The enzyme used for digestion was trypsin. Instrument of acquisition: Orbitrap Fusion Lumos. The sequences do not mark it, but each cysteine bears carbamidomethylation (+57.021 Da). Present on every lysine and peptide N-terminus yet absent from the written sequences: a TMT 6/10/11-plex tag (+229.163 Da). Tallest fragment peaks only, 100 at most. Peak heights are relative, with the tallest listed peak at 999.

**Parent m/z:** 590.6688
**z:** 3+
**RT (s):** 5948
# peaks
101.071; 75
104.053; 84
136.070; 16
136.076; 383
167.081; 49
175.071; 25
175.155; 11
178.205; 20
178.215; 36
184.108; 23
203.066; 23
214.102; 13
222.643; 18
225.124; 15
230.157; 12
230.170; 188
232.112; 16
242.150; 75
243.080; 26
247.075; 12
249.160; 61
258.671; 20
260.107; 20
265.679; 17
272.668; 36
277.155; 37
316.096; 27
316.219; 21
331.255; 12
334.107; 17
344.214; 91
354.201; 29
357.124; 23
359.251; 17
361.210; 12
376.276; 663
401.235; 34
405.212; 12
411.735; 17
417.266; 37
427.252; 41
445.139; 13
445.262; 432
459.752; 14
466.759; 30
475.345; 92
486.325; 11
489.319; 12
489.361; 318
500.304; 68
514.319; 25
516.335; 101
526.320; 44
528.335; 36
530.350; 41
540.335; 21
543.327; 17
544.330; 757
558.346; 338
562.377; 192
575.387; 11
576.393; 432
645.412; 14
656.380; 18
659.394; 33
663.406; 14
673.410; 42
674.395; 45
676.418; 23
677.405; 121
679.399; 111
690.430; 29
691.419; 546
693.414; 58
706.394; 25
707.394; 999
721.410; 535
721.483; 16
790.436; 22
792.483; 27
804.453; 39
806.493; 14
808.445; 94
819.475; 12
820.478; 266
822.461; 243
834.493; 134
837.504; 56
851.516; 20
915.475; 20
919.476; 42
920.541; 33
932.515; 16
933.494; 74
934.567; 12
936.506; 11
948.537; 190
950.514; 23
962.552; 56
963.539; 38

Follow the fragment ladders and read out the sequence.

The precursor has m/z 590.6688 and charge 3+, which gives a neutral mass of 1768.985 Da.

y series, read from the C-terminus, starting from water plus a proton (19.018):
y1 376.276: +357.258 = K(+229.16)
y2 489.361: +113.085 = L/I
y3 576.393: +87.032 = S
y4 691.419: +115.026 = maybe D
y5 822.461: +131.042 = M
y6 950.514: +128.053 = Q
Whole peptide (MH+) minus the last y ion: 819.48 = a gap, not read here

b series, read from the N-terminus, starting from a proton (1.007):
b1 344.214: +343.207 = N with the terminal +229.16
b2 445.262: +101.048 = T
b3 544.330: +99.068 = V
b4 707.394: +163.064 = Y
b5 820.478: +113.084 = L/I
b6 948.537: +128.059 = Q

The steps fix NTVYLQM<115.026>SLK, where a mass stands for residues that they leave open. Mass does not tell L from I, so L stands for either.

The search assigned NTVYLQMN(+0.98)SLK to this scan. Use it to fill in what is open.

N(+0.98) weighs 115.027, for the gap of 115.026.
The peptide's calculated mass is 1768.980 Da.

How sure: near certain, 99%
Ion assignments: 101.071 imm. Q, 104.053 imm. M, 136.076 imm. Y, 175.071 internal N(+0.98)S-CO, 203.066 internal N(+0.98)S, 230.170 cleaved tag, 232.112 internal QM-CO, 242.150 internal LQ, 247.075 internal MN(+0.98), 249.160 internal YL-CO, 260.107 internal QM, 277.155 internal YL, 316.096 internal MN(+0.98)S-H2O, 316.219 a1+, 334.107 internal MN(+0.98)S, 344.214 b1+, 359.251 y1-NH3+, 376.276 y1+, 405.212 internal YLQ, 411.735 y5++, 417.266 a2+, 427.252 b2-H2O+, 445.262 b2+, 466.759 y6-H2O++, 489.361 y2+, 516.335 a3+, 526.320 b3-H2O+, 544.330 b3+, 576.393 y3+, 673.410 y4-H2O+, 674.395 y4-NH3+, 679.399 a4+, 691.419 y4+, 707.394 b4+, 792.483 a5+, 804.453 y5-H2O+, 820.478 b5+, 822.461 y5+, 920.541 a6+, 932.515 y6-H2O+, 933.494 y6-NH3+, 948.537 b6+, 950.514 y6+